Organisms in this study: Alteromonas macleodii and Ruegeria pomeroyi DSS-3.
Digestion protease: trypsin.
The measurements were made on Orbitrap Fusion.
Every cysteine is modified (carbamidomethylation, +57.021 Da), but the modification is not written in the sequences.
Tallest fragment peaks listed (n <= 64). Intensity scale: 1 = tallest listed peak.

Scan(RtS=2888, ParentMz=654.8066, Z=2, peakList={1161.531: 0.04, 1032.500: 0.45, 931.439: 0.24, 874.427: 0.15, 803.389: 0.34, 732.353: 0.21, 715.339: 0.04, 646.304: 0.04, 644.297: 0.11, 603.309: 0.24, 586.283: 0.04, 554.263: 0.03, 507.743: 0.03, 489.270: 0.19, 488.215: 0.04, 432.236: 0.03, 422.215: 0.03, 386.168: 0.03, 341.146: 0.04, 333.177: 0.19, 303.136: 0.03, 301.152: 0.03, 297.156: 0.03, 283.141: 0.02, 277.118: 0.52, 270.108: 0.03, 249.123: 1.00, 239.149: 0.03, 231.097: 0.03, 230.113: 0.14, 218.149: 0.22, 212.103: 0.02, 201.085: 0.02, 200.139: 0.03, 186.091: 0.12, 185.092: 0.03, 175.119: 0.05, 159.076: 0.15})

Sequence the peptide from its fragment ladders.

The precursor m/z of 654.8066 at charge 2+ translates to a neutral mass of 1307.599 Da.

The y-ion series, read from the C-terminus, with a start of 19.018 (water plus a proton):
y2 218.149: +199.131 = possibly A + K (order not shown)
y3 333.177: +115.028 = D
y(n) 489.270: +156.093 = possibly R, or G + V (order not shown)
y(n) 603.309: +114.039 = N
y(n) 732.353: +129.044 = E
y(n) 803.389: +71.036 = A
y(n) 874.427: +71.038 = A
y(n) 931.439: +57.012 = G
y(n) 1032.500: +101.061 = T
y(n) 1161.531: +129.031 = E
Subtracting the last y ion from MH+: 147.07 = F

Result: FETGAAEN[156.093 Da]D[199.131 Da], incomplete where a mass is shown.

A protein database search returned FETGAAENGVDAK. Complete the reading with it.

Gap 156.093 -> GV (156.090)
Gap 199.131 -> AK (199.132)
Peptide mass: 1307.599 Da (calculated).

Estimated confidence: very high, 99%
Peak assignments: 159.08 is TG internal; 200.14 is y2-18; 201.09 is AE internal; 212.10 is TGA-18 internal; 218.15 is y2; 230.11 is TGA internal; 231.10 is ET internal; 249.12 is a2; 277.12 is b2; 301.15 is TGAA internal; 333.18 is y3; 386.17 is AAEN internal; 488.22 is b5-18; 489.27 is y5; 507.74 is y11-18^2; 586.28 is y6-17; 603.31 is y6; 732.35 is y7; 803.39 is y8; 874.43 is y9; 931.44 is y10; 1032.50 is y11; 1161.53 is y12